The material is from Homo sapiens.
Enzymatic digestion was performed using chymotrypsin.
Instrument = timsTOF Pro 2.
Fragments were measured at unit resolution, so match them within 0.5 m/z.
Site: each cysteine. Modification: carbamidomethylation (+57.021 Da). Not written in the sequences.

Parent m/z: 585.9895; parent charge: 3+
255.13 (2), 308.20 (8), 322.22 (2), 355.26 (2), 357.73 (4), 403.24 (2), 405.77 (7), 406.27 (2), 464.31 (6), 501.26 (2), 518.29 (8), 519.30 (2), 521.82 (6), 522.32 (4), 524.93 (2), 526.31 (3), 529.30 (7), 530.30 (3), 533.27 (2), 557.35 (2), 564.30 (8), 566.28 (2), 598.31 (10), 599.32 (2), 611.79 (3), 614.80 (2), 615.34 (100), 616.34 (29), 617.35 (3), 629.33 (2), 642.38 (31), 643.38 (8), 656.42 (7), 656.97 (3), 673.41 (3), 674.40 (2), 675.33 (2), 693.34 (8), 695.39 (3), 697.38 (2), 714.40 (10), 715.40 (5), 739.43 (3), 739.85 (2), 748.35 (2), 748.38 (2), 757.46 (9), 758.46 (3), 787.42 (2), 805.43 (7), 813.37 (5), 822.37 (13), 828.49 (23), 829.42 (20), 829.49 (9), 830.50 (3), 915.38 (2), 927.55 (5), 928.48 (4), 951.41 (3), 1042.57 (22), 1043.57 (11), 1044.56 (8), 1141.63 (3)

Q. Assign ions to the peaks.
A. 518.29 -> y4, 615.34 -> y5 +P, 308.20 -> y5^2, 714.40 -> y6 +V, 357.73 -> y6^2, 829.42 -> y7 +D, 656.42 -> b6, 757.46 -> b7 +T, 828.49 -> b8 +A, 927.55 -> b9 +V, 464.31 -> b9^2, 1042.57 -> b10 +D, 521.82 -> b10^2, 1141.63 -> b11 +V, 501.26 -> y4-NH3, 697.38 -> y6-NH3, 526.31 -> b5-NH3, 598.31 -> y5-NH3 or y11-H2O^2, 519.30 -> y4 M+1, 616.34 -> y5 M+1, 715.40 -> y6 M+1, 758.46 -> b7 M+1, 1043.57 -> b10 M+1

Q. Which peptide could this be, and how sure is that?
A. KSLVDLTAVDVPTRQN, 0.99